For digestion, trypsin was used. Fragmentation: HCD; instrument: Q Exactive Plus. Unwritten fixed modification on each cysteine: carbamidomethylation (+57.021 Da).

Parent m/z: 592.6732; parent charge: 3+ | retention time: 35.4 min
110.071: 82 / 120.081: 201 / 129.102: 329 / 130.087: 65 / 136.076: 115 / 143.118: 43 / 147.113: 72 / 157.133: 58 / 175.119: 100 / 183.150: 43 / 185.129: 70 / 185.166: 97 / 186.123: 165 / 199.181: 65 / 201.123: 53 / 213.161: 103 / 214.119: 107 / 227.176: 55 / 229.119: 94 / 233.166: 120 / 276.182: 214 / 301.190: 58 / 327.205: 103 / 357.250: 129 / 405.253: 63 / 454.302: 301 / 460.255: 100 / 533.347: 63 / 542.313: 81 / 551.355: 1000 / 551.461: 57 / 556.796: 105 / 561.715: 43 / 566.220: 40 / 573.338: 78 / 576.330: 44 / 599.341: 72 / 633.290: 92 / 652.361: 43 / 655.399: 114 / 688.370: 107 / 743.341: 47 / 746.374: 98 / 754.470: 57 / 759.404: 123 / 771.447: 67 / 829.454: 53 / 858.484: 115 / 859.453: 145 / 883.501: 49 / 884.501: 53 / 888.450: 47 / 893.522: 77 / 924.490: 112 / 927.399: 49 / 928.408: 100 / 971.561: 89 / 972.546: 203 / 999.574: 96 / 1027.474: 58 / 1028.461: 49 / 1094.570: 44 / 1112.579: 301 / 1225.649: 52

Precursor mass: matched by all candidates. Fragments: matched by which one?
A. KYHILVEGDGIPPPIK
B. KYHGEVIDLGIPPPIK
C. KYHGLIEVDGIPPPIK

A, namely KYHILVEGDGIPPPIK. Matched b and y fragment ions: 13 for A, 8 for B and 9 for C.

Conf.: 99%
Fragment assignments: 147.113 = y1 | 357.250 = y3 | 454.302 = y4 | 551.355 = y5 | 276.182 = y5(2+) | 893.522 = y9 | 542.313 = b4 | 655.399 = b5 | 754.470 = b6 | 883.501 = b7 | 1112.579 = b10 | 556.796 = b10(2+) | 1225.649 = b11 | 129.102 = y1-H2O | 130.087 = y1-NH3 | 1094.570 = b10-H2O | 185.166 = internal LV-CO | 199.181 = internal IL-CO | 201.123 = internal VE-CO | 213.161 = internal LV | 227.176 = internal IL | 229.119 = internal VE | 405.253 = internal IPPP | 110.071 = immonium H | 136.076 = immonium Y | 884.501 = b7 M+1